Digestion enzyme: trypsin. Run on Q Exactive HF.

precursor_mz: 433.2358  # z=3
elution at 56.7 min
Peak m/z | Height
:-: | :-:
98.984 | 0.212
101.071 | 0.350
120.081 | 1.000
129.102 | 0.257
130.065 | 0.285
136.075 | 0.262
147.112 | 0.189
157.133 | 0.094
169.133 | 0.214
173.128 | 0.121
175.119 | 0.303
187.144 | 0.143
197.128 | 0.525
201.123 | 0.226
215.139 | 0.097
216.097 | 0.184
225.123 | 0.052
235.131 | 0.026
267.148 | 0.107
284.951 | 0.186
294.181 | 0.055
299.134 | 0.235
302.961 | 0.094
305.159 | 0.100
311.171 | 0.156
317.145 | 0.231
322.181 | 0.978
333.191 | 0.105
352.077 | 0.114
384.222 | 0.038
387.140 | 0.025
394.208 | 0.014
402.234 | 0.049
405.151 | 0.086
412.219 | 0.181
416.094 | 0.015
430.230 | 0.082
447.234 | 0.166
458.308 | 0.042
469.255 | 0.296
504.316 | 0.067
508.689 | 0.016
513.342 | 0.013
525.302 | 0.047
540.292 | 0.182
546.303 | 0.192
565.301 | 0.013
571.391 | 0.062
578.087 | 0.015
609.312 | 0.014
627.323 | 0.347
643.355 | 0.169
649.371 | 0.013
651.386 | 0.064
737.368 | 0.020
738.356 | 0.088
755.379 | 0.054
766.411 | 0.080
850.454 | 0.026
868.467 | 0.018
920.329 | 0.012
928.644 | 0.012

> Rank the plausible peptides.
- TNTILQSAFFR: confident

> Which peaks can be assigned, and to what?
101.071 -> Imm-Q, 120.081 -> Imm-F, 175.119 -> y1, 187.144 -> int TI-CO, 197.128 -> int TI-H2O, 215.139 -> int TI, 216.097 -> b2, 235.131 -> y3++, 299.134 -> b3-H2O, 305.159 -> y2-NH3, 317.145 -> b3, 402.234 -> a4, 412.219 -> b4-H2O, 430.230 -> b4, 469.255 -> y3, 525.302 -> b5-H2O, 540.292 -> y4, 609.312 -> y5-H2O, 627.323 -> y5, 737.368 -> y6-H2O, 738.356 -> y6-NH3, 755.379 -> y6, 850.454 -> y7-H2O, 868.467 -> y7